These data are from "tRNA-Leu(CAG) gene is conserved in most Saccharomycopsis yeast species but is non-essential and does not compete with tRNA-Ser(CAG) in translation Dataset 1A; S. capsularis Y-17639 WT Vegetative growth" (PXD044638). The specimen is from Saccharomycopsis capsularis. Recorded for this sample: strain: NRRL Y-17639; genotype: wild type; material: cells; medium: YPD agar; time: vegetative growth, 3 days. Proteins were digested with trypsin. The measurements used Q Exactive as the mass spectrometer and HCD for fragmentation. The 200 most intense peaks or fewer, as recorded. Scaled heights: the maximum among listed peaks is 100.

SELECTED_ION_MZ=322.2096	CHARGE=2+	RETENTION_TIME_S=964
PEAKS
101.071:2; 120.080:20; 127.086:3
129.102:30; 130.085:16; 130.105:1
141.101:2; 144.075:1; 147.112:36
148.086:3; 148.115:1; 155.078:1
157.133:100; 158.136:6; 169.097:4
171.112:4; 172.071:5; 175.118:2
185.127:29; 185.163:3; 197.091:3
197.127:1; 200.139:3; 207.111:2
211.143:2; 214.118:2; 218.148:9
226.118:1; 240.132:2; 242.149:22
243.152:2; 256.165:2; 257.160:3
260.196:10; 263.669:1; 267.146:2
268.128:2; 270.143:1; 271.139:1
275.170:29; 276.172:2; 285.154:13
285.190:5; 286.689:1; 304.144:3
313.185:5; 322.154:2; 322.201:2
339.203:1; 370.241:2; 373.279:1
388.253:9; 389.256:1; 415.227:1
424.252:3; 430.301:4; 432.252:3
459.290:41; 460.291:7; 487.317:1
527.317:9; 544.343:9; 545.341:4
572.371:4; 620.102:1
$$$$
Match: AIALGAK (prob. 99%)
Mods: none
Molecular formula: C29H54N8O8
Monoisotopic mass: 642.4065 Da
Precursor error: -2.8 ppm
Share of listed intensity explained: 73%
Cleavages seen: 6 of 6
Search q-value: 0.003
Source protein: L-lactate dehydrogenase (cytochrome) (DASC09_058050, A0AAV5QVC4)
Position in protein: 404-410
Precursor neutral mass: 642.405 Da
Residues whose order the peaks leave open: none
Identified fragments: 147.112 -> y1 | 218.148 -> y2 | 275.170 -> y3 | 388.253 -> y4 | 459.290 -> y5 | 572.371 -> y6 | 286.689 -> y6(2+) | 185.127 -> b2 | 256.165 -> b3 | 129.102 -> y1-H2O | 130.085 -> y1-NH3 | 200.139 -> y2-H2O | 257.160 -> y3-H2O | 370.241 -> y4-H2O | 157.133 -> a2 | 171.112 -> internal LG | 242.149 -> internal ALG | 313.185 -> internal ALGA | 130.105 -> y1-H2O+i | 148.115 -> y1+i | 158.136 -> a2+i | 243.152 -> internal ALG+i | 276.172 -> y3+i | 389.256 -> y4+i | 460.291 -> y5+i